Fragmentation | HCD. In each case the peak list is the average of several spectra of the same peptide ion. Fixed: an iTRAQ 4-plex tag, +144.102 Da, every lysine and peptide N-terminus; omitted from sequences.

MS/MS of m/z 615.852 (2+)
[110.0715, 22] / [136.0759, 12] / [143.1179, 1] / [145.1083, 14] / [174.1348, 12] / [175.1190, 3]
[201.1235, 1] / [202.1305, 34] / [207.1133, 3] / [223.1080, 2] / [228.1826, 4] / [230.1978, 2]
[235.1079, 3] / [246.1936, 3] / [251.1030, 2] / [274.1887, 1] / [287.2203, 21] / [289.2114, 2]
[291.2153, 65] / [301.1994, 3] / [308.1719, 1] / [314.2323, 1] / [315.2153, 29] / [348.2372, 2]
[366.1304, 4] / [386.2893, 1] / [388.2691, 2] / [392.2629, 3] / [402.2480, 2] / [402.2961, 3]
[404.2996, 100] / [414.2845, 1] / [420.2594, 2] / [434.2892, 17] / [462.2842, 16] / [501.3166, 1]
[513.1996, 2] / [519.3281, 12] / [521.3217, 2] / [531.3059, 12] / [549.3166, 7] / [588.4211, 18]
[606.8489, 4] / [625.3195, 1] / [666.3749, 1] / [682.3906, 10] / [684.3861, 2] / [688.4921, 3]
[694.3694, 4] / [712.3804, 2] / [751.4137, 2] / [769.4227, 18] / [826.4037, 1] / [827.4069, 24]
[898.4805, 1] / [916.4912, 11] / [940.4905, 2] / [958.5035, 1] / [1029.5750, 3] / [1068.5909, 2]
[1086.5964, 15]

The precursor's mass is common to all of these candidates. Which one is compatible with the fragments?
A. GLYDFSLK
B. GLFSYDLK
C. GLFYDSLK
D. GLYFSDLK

B.

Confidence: 99%
Fragment ions: {"291.2153": "y1 +K", "404.2996": "y2 +L", "519.3281": "y3 +D", "682.3906": "y4 +Y", "769.4227": "y5 +S", "916.4912": "y6 +F", "1029.5750": "y7 +L", "202.1305": "b1 +G", "315.2153": "b2 +L", "462.2842": "b3 +F", "549.3166": "b4 +S", "712.3804": "b5 +Y", "827.4069": "b6 +D", "940.4905": "b7 +L", "274.1887": "y1-NH3", "386.2893": "y2-H2O", "501.3166": "y3-H2O", "751.4137": "y5-H2O", "898.4805": "y6-H2O", "531.3059": "b4-H2O", "694.3694": "b5-H2O", "174.1348": "a1", "287.2203": "a2", "434.2892": "a3", "521.3217": "a4", "684.3861": "a5", "606.8489": "precursor-H2O 2+", "207.1133": "internal FS-CO", "223.1080": "internal SY-CO", "235.1079": "internal FS", "251.1030": "internal SY", "366.1304": "internal SYD", "513.1996": "internal FSYD", "136.0759": "Y immonium", "145.1083": "tag ion"}